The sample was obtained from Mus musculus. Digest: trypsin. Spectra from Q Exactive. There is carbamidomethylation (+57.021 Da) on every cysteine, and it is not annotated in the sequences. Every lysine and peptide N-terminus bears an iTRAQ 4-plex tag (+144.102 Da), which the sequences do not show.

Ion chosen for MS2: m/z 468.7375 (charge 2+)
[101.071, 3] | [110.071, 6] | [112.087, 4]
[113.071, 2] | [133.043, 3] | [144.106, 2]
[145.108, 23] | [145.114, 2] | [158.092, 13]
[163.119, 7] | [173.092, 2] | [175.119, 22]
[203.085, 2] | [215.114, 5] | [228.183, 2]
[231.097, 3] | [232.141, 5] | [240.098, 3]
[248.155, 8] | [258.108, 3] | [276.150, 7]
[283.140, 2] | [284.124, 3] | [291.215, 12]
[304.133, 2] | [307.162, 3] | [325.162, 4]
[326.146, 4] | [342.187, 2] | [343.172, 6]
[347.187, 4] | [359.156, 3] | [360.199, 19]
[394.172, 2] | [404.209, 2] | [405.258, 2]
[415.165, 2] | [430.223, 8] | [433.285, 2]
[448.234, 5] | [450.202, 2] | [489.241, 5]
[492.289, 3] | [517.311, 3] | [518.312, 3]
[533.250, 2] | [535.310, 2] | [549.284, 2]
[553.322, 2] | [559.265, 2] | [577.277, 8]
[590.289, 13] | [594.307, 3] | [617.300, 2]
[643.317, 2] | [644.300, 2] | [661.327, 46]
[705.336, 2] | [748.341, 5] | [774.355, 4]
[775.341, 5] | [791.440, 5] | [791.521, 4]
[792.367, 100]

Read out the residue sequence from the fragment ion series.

Precursor m/z 468.7375, charge 2+, neutral mass 935.460 Da.

y-ion series, C-terminus onward, starting at 19.018 (water plus a proton):
y1 175.119: +156.101 = R
y2 232.141: +57.022 = G
y3 360.199: +128.058 = Q
y4 489.241: +129.042 = E
y5 590.289: +101.048 = T
y6 661.327: +71.038 = A
Subtract the last y ion from the whole peptide (MH+): 275.14 = M with the terminal +144.10

Reading the b ions from the N-terminus, with a proton (1.007) as the start:
b1 276.150: +275.143 = M with the terminal +144.10
b2 347.187: +71.037 = A
b3 448.234: +101.047 = T
b4 577.277: +129.043 = E
b5 705.336: +128.059 = Q
Subtract the last b ion from the whole peptide (MH+, less water): 213.12 = a gap consistent with G + R, or N + V

The matched sequence, MATEQGR, has a theoretical mass of 935.462 Da.

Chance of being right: 0.99
Annotated peaks: imm(Q) = 101.071; imm(R-17) = 112.087; whole tag = 145.108; y1-17 = 158.092; internal AT = 173.092; y1 = 175.119; y2-17 = 215.114; internal TE = 231.097; y2 = 232.141; internal EQ-18 = 240.098; a1 = 248.155; internal EQ = 258.108; b1 = 276.150; y3-18 = 342.187; y3-17 = 343.172; b2 = 347.187; internal TEQ = 359.156; y3 = 360.199; b3-18 = 430.223; b3 = 448.234; y4 = 489.241; a4 = 549.284; b4-18 = 559.265; b4 = 577.277; y5 = 590.289; y6-18 = 643.317; y6-17 = 644.300; y6 = 661.327; b5 = 705.336